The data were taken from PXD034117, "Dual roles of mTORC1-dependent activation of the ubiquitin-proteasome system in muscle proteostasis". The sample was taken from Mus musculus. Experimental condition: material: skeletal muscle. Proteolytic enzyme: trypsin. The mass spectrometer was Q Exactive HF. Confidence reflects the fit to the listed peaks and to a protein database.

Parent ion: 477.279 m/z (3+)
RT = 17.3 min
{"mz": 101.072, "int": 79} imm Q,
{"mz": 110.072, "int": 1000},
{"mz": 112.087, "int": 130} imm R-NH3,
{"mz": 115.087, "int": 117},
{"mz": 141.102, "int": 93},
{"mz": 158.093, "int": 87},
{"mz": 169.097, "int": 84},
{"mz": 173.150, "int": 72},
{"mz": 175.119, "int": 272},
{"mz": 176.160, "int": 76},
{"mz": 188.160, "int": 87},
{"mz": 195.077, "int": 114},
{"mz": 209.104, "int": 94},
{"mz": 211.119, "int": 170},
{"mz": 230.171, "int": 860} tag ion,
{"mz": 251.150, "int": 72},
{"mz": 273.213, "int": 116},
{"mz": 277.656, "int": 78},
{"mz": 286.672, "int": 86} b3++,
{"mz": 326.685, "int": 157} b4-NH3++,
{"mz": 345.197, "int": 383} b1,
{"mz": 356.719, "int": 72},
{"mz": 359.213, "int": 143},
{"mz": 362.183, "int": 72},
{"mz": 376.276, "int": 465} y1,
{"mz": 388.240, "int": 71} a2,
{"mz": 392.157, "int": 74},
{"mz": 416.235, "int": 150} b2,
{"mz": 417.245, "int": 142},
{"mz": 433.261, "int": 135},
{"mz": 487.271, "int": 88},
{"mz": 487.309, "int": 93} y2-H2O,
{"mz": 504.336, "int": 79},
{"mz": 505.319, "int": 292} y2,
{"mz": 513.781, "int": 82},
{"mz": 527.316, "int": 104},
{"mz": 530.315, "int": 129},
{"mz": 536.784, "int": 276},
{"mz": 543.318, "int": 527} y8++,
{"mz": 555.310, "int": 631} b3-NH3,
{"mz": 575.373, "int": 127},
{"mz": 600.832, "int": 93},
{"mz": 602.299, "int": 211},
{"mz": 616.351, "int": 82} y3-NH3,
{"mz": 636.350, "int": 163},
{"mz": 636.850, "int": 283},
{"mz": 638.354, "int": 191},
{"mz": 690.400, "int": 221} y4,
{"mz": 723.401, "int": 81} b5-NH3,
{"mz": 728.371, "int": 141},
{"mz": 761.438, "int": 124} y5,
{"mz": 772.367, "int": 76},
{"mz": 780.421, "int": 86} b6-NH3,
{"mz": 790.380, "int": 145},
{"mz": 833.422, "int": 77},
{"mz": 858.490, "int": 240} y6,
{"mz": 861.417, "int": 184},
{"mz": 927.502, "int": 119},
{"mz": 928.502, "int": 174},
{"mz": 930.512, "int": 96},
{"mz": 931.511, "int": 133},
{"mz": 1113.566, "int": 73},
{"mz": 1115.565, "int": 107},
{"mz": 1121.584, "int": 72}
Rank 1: [TMT6plex]-DARPAGQEK[TMT6plex] 99%
Modified residues: a TMT 6/10/11-plex tag on the N-terminus and a TMT 6/10/11-plex tag on K9 | Calculated mass: 1428.8091 Da | Intensity explained: 43% | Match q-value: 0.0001 | Protein's organism: Mus musculus | Measured neutral mass: 1428.815 Da | Order taken from the database: G6-Q7